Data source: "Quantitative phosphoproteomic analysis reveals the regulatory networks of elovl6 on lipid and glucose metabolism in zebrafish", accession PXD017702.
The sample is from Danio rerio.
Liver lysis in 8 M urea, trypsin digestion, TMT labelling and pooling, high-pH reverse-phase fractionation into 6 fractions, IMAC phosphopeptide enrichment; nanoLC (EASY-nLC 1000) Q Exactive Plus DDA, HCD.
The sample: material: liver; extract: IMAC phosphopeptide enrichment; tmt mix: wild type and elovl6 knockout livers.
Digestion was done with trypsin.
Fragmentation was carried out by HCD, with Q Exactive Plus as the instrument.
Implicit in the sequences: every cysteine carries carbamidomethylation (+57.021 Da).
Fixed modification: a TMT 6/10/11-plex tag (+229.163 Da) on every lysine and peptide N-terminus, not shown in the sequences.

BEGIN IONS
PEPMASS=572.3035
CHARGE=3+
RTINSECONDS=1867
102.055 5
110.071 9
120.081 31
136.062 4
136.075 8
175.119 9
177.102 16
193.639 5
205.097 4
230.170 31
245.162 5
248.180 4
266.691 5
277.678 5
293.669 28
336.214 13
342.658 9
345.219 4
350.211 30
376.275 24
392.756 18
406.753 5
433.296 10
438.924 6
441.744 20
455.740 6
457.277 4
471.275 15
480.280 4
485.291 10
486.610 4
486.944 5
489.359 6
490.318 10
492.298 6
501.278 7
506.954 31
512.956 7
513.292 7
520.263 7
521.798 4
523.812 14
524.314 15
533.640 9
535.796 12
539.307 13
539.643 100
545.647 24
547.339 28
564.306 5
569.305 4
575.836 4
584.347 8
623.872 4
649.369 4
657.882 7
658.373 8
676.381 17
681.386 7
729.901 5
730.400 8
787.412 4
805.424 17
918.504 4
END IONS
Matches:
1. RMS[+79.9663]LIEEGGGK | very high
Modifications: phosphorylation on S3
Share of listed intensity explained: 50%
Cleavages seen: 9 of 10
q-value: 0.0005
Source protein: Glycogen phosphorylase, liver form isoform X2 (pygl, A0AC58H0W7)
Position in protein: 437-447
Organism: Danio rerio
Measured neutral mass: 1713.889 Da
Annotated peaks: 376.275 y1+, 433.296 y2+, 490.318 y3+, 547.339 y4+, 676.381 y5+, 805.424 y6+, 918.504 y7+, 193.639 b1++, 342.658 b3++, 455.740 b5++, 520.263 b6++, 658.373 y5-H2O+, 787.412 y6-H2O+, 293.669 b3-H3PO4++, 350.211 b4-H3PO4++, 406.753 b5-H3PO4++, 471.275 b6-H3PO4++, 535.796 b7-H3PO4++, 564.306 b8-H3PO4++, 539.643 precursor-H3PO4+++, 102.055 E immonium, 230.170 tag ion